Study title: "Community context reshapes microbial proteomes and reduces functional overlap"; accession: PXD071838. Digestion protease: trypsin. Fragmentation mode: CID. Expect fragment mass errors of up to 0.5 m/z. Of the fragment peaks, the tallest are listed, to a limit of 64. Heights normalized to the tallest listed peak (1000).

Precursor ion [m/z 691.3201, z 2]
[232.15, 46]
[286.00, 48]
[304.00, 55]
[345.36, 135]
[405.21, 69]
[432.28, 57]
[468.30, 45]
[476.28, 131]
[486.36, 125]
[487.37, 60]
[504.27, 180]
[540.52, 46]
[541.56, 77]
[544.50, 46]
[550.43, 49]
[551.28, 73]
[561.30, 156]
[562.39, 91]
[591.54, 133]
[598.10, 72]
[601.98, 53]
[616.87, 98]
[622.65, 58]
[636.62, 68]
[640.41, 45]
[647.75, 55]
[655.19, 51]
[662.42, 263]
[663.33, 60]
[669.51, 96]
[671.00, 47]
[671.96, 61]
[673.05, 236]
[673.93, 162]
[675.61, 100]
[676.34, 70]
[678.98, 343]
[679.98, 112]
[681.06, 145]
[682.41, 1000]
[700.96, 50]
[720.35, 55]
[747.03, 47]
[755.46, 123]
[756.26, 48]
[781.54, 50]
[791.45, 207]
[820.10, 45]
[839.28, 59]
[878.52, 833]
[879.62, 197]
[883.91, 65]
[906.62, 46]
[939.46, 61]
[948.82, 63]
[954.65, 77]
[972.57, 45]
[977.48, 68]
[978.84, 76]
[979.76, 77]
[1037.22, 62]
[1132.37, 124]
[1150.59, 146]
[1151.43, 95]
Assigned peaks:
232.15: y2+
345.36: y3+
405.21: b4+
476.28: y4+
486.36: b5-H2O+
504.27: b5+
591.54: y5+ or b6+
662.42: y6+
663.33: y6+ isotope
682.41: precursor-H2O++
720.35: b7+
791.45: y7+ or b8+
878.52: y8+
879.62: y8+ isotope
977.48: y9+
1150.59: b11+
1151.43: b11+ isotope
Plausible peptides: {"TSDTVSEADMLGR": 0.99}
Monoisotopic mass: 1380.6191 Da
Explained intensity: 50%
Bond coverage: 6 of 12
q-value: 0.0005
Taxon: Butyrivibrio fibrisolvens
Measured neutral mass: 1380.626 Da
Order taken from the database: T1-T4, S6-E7, A8-D9, G12-R13